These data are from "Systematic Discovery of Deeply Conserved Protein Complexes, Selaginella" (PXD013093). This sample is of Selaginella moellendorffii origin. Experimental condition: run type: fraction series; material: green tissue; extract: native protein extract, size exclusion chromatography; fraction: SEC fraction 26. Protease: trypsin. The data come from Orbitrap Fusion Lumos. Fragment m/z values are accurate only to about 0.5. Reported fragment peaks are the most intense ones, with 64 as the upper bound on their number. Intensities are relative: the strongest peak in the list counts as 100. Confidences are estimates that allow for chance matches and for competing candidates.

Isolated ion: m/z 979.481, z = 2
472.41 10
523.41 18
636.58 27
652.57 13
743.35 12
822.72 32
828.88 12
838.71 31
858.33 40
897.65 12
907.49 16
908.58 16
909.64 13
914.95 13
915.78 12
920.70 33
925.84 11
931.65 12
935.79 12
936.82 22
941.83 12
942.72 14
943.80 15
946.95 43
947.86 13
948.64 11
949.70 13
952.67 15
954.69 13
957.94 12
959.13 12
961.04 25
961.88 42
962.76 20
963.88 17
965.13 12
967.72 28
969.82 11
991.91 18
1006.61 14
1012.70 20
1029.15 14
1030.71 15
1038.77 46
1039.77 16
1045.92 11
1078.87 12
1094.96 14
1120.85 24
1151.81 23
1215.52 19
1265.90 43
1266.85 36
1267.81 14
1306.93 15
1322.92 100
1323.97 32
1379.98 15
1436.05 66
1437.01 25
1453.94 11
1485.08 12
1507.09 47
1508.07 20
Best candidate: GADAHALGNLAEWFTASAR - near certain, 99%
Mods: none
Backbone bonds with an ion: 12 of 18
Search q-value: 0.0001
Stretches of unproven order: G1-D3, T15-R19
Assigned peaks: y6+ (652.57), y7+ (838.71), y8+ (967.72), y9+ (1038.77), y10+ (1151.81), y11+ (1265.90), y12+ (1322.92), y13+ (1436.05), y14+ (1507.09), y15++ (822.72), y16++ (858.33), b6+ (523.41), b7+ (636.58), b10+ (920.70), b12+ (1120.85), b13+ (1306.93), b14+ (1453.94), y8-H2O+ (949.70), y9+ M+1 (1039.77), y11+ M+1 (1266.85), y12+ M+1 (1323.97), y13+ M+1 (1437.01), y14+ M+1 (1508.07)